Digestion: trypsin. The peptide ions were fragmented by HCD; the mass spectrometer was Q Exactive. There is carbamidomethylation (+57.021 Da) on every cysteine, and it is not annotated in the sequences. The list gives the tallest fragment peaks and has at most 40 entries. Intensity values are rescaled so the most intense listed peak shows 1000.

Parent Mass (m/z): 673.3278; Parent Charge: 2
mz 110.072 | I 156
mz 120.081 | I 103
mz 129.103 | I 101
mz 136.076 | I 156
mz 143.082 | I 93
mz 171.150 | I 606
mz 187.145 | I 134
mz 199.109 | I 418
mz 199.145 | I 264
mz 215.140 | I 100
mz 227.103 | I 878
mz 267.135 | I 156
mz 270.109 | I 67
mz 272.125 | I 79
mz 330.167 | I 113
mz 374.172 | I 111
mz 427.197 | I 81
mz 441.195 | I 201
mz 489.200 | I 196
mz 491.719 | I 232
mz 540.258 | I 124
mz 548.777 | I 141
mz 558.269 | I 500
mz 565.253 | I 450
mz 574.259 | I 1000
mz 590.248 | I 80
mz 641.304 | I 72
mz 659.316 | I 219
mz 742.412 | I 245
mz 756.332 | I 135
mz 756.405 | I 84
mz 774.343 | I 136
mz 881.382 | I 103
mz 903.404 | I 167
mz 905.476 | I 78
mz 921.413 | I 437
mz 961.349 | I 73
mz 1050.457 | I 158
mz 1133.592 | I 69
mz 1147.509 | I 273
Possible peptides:
#1 VVPEFDTPGHTF, probability 99%
PTMs: none | Formula: C63H88N14O19 | Theoretical neutral mass: 1344.6350 Da | Precursor mass error: +4.5 ppm | Cleavages seen: 7 of 11 | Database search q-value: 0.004 | Measured neutral mass: 1344.641 Da
Annotation: [(110.07, "immonium H"), (120.08, "immonium F"), (171.15, "a2"), (199.11, "internal TP"), (199.15, "b2"), (227.10, "internal PE"), (267.14, "y2"), (374.17, "internal PEF"), (489.20, "internal PEFD"), (540.26, "b10²⁺"), (558.27, "y5"), (565.25, "y10-H2O²⁺"), (574.26, "y10²⁺"), (590.25, "internal PEFDT"), (641.30, "y6-H2O"), (659.32, "y6"), (756.33, "y7-H2O"), (774.34, "y7"), (903.40, "y8-H2O"), (921.41, "y8"), (1050.46, "y9"), (1147.51, "y10")]